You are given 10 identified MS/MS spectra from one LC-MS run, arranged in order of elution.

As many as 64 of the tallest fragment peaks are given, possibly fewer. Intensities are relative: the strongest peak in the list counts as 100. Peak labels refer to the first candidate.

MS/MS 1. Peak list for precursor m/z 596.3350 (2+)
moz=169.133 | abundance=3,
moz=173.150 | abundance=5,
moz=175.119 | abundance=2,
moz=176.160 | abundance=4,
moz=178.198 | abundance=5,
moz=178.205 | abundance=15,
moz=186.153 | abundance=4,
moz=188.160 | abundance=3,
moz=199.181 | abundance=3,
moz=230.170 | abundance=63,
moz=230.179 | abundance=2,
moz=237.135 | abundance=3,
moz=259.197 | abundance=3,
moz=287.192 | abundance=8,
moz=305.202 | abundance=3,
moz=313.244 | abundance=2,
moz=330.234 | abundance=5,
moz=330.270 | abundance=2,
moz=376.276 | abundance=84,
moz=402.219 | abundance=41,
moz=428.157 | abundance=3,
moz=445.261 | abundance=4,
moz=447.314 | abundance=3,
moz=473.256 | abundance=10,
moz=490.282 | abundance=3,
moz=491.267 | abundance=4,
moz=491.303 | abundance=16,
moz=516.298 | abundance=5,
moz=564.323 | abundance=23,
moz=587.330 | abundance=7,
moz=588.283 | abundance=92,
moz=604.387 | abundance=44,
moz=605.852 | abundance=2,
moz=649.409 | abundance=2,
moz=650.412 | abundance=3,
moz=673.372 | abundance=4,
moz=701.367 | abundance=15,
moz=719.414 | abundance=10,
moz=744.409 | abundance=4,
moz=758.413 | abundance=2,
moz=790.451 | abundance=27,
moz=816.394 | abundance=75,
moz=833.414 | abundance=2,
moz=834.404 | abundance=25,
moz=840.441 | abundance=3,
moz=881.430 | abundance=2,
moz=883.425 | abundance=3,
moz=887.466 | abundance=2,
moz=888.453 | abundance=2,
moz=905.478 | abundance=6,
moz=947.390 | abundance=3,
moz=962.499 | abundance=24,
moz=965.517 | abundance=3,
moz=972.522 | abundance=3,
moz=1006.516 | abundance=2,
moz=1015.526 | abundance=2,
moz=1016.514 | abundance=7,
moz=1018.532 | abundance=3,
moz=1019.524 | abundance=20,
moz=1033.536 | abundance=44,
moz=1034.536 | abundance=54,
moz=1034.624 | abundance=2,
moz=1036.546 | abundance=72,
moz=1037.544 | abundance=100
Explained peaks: b4 (588.28), y1 (376.28), b6 (816.39), cleaved tag (230.17), y3 (604.39), b2 (402.22), y5 (790.45), y2 (491.30), b5 (701.37), y4 (719.41), b3 (473.26), b1 (287.19), p-H2O++ (587.33), y6 (905.48), a5 (673.37), a3 (445.26), a1 (259.20), y6-NH3 (888.45), y6-H2O (887.47)
Rank 1: [+229.1629]-GDADIDK[+229.1629]
Certainty: very strong, 99%
Matched intensity: 51%; Bonds covered: 6 of 6; Protein match: Integrin alpha-8 (Itga8, A2ARA8); Location: 455-461

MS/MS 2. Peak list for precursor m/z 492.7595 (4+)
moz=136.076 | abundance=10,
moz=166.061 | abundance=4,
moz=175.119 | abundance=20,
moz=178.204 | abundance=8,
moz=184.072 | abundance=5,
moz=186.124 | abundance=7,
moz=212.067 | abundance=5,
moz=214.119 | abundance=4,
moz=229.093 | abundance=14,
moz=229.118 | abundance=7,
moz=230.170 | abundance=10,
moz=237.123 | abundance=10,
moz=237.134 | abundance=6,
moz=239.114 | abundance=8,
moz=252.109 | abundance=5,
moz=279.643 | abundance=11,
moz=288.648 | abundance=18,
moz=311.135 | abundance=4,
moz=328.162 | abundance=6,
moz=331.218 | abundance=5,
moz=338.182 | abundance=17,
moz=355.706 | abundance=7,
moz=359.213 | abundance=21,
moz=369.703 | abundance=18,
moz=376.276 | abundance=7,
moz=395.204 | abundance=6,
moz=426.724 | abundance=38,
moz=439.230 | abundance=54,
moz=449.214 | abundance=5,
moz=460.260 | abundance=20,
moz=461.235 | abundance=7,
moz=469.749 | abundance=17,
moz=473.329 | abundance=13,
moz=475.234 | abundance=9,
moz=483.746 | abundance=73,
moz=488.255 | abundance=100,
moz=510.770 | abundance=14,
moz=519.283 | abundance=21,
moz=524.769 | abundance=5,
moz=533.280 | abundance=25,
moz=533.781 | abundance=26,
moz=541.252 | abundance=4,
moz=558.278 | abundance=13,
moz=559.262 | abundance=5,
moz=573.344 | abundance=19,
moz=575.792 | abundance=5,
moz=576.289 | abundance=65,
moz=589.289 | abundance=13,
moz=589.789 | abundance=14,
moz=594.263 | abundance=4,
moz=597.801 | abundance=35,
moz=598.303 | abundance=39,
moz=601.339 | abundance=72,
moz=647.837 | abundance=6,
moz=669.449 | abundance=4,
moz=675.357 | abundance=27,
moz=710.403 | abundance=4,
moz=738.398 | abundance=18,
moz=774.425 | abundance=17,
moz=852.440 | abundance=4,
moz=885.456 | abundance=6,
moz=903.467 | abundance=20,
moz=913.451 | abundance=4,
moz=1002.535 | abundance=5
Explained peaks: b2 (488.26), b6++ (483.75), b3 (601.34), y4 (576.29), y3 (439.23), b8++ M+1 (598.30), b5++ (426.72), b8++ (597.80), y5 (675.36), b7++ M+1 (533.78), b7++ (533.28), b1 (359.21), y1 (175.12), a2 (460.26), y7 (903.47), a3 (573.34), b4++ (369.70), b4 (738.40), y4++ (288.65), y6 (774.43), y2 (338.18), b8-NH3++ M+1 (589.79), internal NN (229.09), b8-NH3++ (589.29), y4-H2O (558.28), y4-H2O++ (279.64), Imm-Y (136.08), cleaved tag (230.17), b6-NH3++ (475.23), internal HT (239.11), internal VE (229.12), internal NV-CO (186.12), y7-H2O (885.46), internal NNV (328.16), internal VH (237.13), y4-NH3 (559.26), y8 (1002.54), a1 (331.22), internal HN (252.11), b7-NH3++ (524.77), internal NV (214.12), a4 (710.40), b5 (852.44)
Rank 1: [+229.1629]-EEIHNNVEVVHTYR
Certainty: very strong, 99%
Matched intensity: 85%; Bonds covered: 13 of 13; Protein match: Protein NDRG1 (Ndrg1, Q62433); Location: 199-212

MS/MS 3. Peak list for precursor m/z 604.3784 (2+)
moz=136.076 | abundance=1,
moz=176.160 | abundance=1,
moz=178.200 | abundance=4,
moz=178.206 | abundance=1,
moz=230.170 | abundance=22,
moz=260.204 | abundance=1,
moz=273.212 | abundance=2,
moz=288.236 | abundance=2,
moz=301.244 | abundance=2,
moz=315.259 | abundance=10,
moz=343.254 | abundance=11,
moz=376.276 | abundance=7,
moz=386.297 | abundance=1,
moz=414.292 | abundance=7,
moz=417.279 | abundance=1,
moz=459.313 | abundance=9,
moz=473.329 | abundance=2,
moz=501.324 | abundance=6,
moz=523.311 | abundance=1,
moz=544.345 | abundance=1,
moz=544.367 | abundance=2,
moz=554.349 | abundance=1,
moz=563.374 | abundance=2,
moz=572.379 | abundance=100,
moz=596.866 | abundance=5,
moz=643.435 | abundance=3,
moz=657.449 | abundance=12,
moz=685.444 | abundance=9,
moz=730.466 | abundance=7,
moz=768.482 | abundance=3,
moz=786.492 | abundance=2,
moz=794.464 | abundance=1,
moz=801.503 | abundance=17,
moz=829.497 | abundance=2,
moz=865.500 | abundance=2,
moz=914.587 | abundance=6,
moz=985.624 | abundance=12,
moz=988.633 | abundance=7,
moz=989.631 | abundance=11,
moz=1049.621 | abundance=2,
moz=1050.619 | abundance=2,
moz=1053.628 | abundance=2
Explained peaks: p-CH4SO++ (572.38), cleaved tag (230.17), y6-CH4SO (801.50), a5 (657.45), b1 (343.25), a1 (315.26), y2-CH4SO (459.31), b5 (685.44), y5-CH4SO (730.47), y1 (376.28), b2 (414.29), b3 (501.32), y4-CH4SO (643.44), b6-CH4SO (768.48), y6 (865.50), a3 (473.33), y5 (794.46), b4-H2O (554.35), a2 (386.30), y2 (523.31)
Rank 1: [+229.1629]-IASAIM[+15.9949]K[+229.1629]
Certainty: very strong, 99%
Matched intensity: 76%; Bonds covered: 5 of 6; Protein match: Fumarate hydratase, mitochondrial (Fh, P97807); Location: 113-119

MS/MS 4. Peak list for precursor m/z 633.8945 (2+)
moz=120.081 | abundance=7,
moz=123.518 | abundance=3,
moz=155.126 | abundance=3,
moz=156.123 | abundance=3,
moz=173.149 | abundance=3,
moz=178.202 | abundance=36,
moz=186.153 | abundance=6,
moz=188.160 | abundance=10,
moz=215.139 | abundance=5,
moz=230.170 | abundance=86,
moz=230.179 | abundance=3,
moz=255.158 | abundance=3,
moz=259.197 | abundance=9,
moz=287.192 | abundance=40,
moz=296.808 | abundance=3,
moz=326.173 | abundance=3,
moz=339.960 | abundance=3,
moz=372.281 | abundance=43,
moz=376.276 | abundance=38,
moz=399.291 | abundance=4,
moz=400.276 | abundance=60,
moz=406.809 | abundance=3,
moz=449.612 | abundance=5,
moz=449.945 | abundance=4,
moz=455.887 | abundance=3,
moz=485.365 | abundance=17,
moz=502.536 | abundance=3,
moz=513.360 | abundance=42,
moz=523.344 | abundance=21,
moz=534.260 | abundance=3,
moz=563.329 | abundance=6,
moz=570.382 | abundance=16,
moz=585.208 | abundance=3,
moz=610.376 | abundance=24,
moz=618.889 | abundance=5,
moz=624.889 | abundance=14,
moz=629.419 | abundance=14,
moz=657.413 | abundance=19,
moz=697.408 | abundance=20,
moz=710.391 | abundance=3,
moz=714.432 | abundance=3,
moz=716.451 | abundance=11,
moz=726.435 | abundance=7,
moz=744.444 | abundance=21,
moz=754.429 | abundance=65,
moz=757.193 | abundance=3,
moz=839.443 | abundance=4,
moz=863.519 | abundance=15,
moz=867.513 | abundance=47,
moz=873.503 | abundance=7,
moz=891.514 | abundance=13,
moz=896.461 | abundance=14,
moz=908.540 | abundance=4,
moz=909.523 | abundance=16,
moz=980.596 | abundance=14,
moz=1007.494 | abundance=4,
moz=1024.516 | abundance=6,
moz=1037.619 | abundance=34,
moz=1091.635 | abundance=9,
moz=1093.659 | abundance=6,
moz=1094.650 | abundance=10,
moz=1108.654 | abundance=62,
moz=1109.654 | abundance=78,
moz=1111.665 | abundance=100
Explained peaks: cleaved tag (230.17), y5 (754.43), b2 (400.28), y6 (867.51), a2 (372.28), b3 (513.36), b1 (287.19), y1 (376.28), y3 (610.38), b6 (744.44), y2 (523.34), y4 (697.41), b5 (657.41), a3 (485.37), b4 (570.38), a7 (863.52), y7 (980.60), p-H2O++ (624.89), a5 (629.42), b7 (891.51), a6 (716.45), a1 (259.20), Imm-F (120.08), b7-H2O (873.50), b6-H2O (726.44)
Rank 1: [+229.1629]-GLLGSSFK[+229.1629]
Certainty: very strong, 99%
Matched intensity: 58%; Bonds covered: 7 of 7; Protein match: Glycine dehydrogenase (decarboxylating), mitochondrial (Gldc, Q91W43); Location: 512-519

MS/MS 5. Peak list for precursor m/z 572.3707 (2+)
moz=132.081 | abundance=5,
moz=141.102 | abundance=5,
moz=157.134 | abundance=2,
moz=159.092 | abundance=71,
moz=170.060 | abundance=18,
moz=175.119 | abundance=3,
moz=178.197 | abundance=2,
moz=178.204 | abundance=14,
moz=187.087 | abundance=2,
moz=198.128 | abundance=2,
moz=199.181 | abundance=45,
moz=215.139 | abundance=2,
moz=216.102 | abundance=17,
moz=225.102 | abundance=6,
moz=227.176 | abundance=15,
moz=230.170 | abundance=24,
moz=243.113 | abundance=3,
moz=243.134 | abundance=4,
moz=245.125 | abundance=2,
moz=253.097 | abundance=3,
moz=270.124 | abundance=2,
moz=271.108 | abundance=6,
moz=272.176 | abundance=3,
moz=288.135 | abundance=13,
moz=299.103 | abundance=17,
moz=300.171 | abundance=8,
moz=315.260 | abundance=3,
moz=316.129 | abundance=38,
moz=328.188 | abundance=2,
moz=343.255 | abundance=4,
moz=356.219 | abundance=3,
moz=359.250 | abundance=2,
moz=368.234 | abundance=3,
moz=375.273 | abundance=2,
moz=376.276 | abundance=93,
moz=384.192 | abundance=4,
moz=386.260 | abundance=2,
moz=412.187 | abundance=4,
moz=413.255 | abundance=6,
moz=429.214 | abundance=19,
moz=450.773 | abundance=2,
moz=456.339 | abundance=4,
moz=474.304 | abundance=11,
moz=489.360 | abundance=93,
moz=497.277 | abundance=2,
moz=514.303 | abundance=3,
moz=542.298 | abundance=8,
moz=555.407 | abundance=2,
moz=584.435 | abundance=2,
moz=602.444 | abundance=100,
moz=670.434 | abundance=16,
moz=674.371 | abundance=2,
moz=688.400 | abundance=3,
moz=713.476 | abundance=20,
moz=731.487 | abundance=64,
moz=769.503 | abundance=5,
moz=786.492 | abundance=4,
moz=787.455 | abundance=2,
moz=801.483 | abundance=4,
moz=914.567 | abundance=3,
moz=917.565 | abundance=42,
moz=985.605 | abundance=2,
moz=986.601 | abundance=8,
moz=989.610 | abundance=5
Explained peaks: cleaved tag (230.17), b4 (670.43), y4 (474.30), b5 (769.50), b1 (343.26), b2 (456.34), y7 (801.48), a1 (315.26), y1 (175.12), y6 (688.40), y2-NH3 (245.13), b3 (555.41)
Rank 1: [+229.1629]-LIVDVLSR
Certainty: strong, 90%
Matched intensity: 9%; Bonds covered: 6 of 7; Protein match: N-acetylglutamate synthase, mitochondrial (Nags, Q8R4H7); Location: 328-335

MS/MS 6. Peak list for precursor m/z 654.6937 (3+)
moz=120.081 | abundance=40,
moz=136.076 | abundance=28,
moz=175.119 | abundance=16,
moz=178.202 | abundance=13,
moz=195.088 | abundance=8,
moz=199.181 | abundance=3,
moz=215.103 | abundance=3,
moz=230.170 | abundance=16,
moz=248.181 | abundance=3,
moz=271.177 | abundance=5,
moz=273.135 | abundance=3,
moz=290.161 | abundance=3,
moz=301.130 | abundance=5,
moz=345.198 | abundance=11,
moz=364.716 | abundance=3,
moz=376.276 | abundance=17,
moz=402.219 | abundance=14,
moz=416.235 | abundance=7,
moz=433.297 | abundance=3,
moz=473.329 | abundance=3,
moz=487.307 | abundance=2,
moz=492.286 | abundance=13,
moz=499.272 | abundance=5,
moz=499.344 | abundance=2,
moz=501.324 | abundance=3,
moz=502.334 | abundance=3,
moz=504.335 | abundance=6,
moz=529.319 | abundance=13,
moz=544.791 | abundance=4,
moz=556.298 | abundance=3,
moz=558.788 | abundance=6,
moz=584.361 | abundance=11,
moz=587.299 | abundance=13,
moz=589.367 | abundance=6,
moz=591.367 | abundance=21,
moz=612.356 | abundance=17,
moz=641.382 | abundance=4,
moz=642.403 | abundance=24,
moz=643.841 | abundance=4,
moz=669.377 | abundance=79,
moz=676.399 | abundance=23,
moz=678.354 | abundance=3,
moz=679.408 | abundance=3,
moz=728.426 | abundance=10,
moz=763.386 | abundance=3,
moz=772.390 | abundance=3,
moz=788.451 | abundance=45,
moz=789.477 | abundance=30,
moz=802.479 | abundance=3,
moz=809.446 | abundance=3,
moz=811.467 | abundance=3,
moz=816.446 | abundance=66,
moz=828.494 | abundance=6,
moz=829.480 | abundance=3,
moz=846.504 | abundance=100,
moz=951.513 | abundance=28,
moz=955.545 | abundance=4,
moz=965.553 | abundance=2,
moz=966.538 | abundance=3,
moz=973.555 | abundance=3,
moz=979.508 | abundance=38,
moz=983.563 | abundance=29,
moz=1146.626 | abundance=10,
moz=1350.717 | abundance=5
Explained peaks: y8 (846.50), b5 (669.38), b6 (816.45), a6 (788.45), Imm-F (120.08), b7 (979.51), y7 (789.48), y9 (983.56), Imm-Y (136.08), a7 (951.51), y6 (676.40), b4 (612.36), cleaved tag (230.17), y1 (175.12), b2 (402.22), b9++ (587.30), y9++ (492.29), b1 (345.20), a4 (584.36), y10 (1146.63), internal HG (195.09), y5 (589.37), b8++ (558.79), y8-H2O (828.49), b3 (499.27), internal YH (301.13), y2-NH3 (271.18), y12 (1350.72), a5 (641.38), b10++ (643.84), b13-H2O++ (772.39), internal YH-CO (273.14), y4 (502.33), y8-NH3 (829.48), y9-NH3 (966.54), y15++ (809.45), b11-H2O++ (678.35), y9-H2O (965.55)
Rank 1: [+229.1629]-DGPLGFYHGLSSTLLR
Certainty: very strong, 99%
Matched intensity: 81%; Bonds covered: 13 of 15; Protein match: Mitochondrial ornithine transporter 1 (Slc25a15, Q9WVD5); Location: 164-179

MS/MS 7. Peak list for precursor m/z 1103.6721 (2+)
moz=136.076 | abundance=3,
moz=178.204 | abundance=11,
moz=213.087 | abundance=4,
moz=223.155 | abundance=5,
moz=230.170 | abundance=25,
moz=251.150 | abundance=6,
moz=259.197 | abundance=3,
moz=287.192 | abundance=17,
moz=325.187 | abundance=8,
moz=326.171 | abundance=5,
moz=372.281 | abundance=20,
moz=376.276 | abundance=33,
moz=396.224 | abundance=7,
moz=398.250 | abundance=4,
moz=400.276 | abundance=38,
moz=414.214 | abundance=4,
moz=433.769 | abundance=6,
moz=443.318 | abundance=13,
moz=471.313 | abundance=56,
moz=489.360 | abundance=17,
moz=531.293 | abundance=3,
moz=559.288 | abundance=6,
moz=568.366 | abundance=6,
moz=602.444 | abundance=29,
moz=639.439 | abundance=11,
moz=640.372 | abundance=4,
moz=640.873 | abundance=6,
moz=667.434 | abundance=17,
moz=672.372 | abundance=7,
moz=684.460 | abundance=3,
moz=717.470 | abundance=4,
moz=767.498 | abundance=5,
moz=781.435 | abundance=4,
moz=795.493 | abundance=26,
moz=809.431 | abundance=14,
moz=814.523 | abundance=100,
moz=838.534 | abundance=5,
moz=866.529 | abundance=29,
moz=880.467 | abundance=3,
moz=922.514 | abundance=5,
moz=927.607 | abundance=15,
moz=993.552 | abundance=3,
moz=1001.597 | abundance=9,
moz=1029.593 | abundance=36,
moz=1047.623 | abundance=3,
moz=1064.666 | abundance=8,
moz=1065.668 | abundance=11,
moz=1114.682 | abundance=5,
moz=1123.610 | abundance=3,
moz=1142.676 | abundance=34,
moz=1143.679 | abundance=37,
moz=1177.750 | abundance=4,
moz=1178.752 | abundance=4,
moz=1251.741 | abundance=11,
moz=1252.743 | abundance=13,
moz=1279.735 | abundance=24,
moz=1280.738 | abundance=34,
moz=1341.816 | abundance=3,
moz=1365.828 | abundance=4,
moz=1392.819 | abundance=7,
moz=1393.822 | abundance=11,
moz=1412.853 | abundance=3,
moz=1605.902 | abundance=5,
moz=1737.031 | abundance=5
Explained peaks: y5 (814.52), b3 (471.31), b2 (400.28), b9 M+1 (1143.68), b8 (1029.59), b10 M+1 (1280.74), b9 (1142.68), y1 (376.28), b7 (866.53), y3 (602.44), b6 (795.49), cleaved tag (230.17), b10 (1279.74), a2 (372.28), y2 (489.36), b5 (667.43), b1 (287.19), y6 (927.61), a3 (443.32), a10 M+1 (1252.74), y7 M+1 (1065.67), a10 (1251.74), a5 (639.44), b11 M+1 (1393.82), a8 (1001.60), y7 (1064.67), internal PVQ (325.19), b11 (1392.82), internal PVQAYL (672.37), internal APVQ (396.22), internal PVQAY (559.29), internal LH (251.15), b4 (568.37), b10++ M+1 (640.87), a9 (1114.68), internal IPD (326.17), a6 (767.50), internal LH-CO (223.16), a7 (838.53), internal YLH (414.21), y8 M+1 (1178.75), y8 (1177.75), internal PD (213.09), b10++ (640.37), y4 (717.47), Imm-Y (136.08), a1 (259.20)
Rank 1: [+229.1629]-GLAPVQAYLHIPDIIK[+229.1629]
Certainty: very strong, 99%
Matched intensity: 91%; Bonds covered: 15 of 15

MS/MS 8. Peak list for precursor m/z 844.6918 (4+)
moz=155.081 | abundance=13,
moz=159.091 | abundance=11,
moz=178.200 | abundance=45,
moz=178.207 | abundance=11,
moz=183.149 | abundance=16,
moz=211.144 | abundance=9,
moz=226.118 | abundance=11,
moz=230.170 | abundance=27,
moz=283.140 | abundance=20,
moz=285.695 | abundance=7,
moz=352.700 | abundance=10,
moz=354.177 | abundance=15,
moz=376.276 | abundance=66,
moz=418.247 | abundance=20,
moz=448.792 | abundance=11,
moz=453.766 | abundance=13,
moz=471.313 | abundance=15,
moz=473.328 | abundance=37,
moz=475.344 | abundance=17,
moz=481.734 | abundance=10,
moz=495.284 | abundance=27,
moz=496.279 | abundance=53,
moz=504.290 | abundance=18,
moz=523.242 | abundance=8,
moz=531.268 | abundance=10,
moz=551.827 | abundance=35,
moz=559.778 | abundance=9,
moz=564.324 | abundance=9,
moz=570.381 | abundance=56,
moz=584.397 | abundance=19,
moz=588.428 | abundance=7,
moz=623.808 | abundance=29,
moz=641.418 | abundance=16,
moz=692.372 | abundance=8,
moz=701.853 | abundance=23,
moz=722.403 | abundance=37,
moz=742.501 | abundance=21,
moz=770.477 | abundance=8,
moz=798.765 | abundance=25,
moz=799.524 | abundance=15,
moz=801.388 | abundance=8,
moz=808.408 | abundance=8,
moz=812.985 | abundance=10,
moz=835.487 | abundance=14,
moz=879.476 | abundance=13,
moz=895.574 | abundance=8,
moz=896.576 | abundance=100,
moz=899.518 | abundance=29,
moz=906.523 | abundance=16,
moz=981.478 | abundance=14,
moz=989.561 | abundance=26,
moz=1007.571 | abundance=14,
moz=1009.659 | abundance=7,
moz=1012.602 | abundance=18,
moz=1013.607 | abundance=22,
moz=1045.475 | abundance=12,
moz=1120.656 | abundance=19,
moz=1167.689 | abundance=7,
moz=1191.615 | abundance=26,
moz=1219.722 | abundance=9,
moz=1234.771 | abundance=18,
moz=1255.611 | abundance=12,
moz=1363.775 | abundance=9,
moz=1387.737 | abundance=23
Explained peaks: b9++ (623.81), cleaved tag (230.17), y11-CH4SO (1191.62), y13-CH4SO (1387.74), b11++ (701.85), y9-CH4SO (981.48), y9 (1045.48), y11 (1255.61), b6++ (481.73), b7++ (531.27), b8++ (559.78), y7 (801.39), b13++ (808.41), y9++ (523.24)
Rank 1: [+229.1629]-YAHM[+15.9949]VDVGQVGVNVPIPVPLPM[+15.9949]FSFTGSR
Certainty: strong, 90%
Matched intensity: 17%; Bonds covered: 9 of 28; Protein match: Methylmalonate-semialdehyde/malonate-semialdehyde dehydrogenase [acylating], mitochondrial (Aldh6a1, Q9EQ20); Location: 460-488

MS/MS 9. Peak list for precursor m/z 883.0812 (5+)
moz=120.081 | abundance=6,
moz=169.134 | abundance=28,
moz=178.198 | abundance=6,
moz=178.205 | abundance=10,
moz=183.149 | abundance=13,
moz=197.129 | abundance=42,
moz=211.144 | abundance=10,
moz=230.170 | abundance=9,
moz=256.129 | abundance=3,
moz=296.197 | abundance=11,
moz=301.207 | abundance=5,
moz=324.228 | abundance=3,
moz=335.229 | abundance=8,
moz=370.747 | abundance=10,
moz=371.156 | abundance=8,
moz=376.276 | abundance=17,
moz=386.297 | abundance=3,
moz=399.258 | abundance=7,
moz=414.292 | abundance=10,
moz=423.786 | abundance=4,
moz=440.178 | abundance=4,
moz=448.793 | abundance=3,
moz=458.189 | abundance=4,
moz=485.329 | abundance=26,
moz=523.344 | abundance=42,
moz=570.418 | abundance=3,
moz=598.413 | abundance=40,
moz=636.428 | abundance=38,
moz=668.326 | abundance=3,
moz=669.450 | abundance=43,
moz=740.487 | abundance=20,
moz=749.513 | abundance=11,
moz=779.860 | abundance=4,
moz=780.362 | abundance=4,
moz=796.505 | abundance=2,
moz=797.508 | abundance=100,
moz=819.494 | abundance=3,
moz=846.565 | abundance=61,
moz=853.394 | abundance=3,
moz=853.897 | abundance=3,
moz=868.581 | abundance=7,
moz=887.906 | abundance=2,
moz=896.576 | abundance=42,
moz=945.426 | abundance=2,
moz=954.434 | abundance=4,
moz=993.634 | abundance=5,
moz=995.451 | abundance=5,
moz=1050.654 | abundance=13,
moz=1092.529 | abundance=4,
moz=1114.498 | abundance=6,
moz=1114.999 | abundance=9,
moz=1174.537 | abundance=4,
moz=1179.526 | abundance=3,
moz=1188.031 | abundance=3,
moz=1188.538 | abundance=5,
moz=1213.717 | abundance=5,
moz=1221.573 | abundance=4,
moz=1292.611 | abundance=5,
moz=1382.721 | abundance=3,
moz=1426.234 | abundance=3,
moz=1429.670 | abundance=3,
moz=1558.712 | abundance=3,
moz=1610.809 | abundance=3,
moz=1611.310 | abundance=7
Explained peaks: b7 (797.51), y5 (846.57), b5 (669.45), b8 (896.58), y2 (523.34), internal VP (197.13), b4 (598.41), y3 (636.43), internal VP-CO (169.13), b3 (485.33), b6 (740.49), y1 (376.28), internal PI-CO (183.15), y7 (1050.65), internal VPV (296.20), y4 (749.51), b2 (414.29), internal PI (211.14), cleaved tag (230.17), internal PGTD (371.16), y27++ M+1 (1611.31), a8 (868.58), Imm-F (120.08), b1 (301.21), y8 (1213.72), b9 (993.63), internal PGTDS (458.19), y5++ (423.79), internal PII (324.23), y27++ (1610.81), internal PGT (256.13), a4 (570.42), a2 (386.30)
Rank 1: [+229.1629]-AIAIAAGVPVVPGTDSPISSLHEAHEFSNTYGFPIIFK[+229.1629]
Certainty: strong, 90%
Matched intensity: 82%; Bonds covered: 17 of 37; Protein match: Pyruvate carboxylase (Pcx, Q3T9S7); Location: 158-195

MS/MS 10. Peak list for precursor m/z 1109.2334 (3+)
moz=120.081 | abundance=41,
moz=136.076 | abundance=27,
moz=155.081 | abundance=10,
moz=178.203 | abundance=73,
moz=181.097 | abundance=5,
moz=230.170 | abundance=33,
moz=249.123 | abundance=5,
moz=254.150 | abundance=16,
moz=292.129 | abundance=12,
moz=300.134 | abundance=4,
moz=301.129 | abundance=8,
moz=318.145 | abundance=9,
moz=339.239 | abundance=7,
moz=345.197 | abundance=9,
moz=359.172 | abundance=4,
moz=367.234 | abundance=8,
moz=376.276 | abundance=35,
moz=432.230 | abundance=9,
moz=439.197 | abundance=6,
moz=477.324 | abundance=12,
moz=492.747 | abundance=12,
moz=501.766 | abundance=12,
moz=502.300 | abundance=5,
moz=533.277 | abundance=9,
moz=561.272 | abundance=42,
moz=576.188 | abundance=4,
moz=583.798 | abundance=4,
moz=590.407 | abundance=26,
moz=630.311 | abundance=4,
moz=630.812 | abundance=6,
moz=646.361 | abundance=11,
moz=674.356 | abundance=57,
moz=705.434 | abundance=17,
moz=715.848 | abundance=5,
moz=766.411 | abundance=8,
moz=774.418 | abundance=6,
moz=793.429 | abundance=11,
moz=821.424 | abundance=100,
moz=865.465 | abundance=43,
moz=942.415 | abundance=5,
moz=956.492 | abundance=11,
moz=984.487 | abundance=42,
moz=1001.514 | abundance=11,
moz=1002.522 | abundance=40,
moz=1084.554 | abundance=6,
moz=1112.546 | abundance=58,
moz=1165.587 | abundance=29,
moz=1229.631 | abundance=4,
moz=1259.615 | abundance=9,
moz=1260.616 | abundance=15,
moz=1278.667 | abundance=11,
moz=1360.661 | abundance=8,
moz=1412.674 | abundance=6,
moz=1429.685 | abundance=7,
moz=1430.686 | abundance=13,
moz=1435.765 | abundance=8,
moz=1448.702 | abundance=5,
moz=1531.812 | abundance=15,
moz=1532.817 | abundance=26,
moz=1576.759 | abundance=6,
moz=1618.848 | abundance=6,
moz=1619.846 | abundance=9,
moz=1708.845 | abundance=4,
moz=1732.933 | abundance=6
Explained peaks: b5 (821.42), b7 (1112.55), b4 (674.36), y5 (865.47), b6 (984.49), b3 (561.27), Imm-F (120.08), y6 (1002.52), y1 (376.28), cleaved tag (230.17), y7 (1165.59), Imm-Y (136.08), y11 M+1 (1532.82), y3 (590.41), y4 (705.43), internal PGV (254.15), y11 (1531.81), b10-H2O M+1 (1430.69), y2 (477.32), internal YQ (292.13), y6++ (501.77), y8 (1278.67), a4 (646.36), a6 (956.49), a5 (793.43), internal PG (155.08), b8 (1259.62), b2 (432.23), b1 (345.20), a3 (533.28), y12 M+1 (1619.85), internal YH (301.13), b9 (1360.66), internal PGVI (367.23), y11++ (766.41), b10-H2O (1429.69), y12 (1618.85), b11-H2O (1576.76), a7 (1084.55), internal FYQ (439.20), internal FT (249.12), internal YHC[+57.0215]D (576.19)
Rank 1: [+229.1629]-DSEIFYQFTSFLSPGVIYHC[+57.0215]DLTK[+229.1629]
Certainty: very strong, 99%
Matched intensity: 81%; Bonds covered: 19 of 23; Protein match: Prolyl endopeptidase (Prep, Q9QUR6); Location: 391-414

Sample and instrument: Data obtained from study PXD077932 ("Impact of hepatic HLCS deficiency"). The sample analysed here came from Mus musculus. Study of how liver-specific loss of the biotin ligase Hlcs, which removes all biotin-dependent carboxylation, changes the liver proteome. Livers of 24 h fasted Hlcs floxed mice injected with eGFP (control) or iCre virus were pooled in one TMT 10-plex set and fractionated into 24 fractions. Sample details: run type: fraction series; material: liver; genotype: Hlcs floxed; time: 24 h fasted; tmt mix: eGFP-injected control and iCre-injected Hlcs liver knockout; fraction: 12. enzyme=trypsin. Spectra were acquired by HCD fragmentation; the instrument was Orbitrap Fusion Lumos.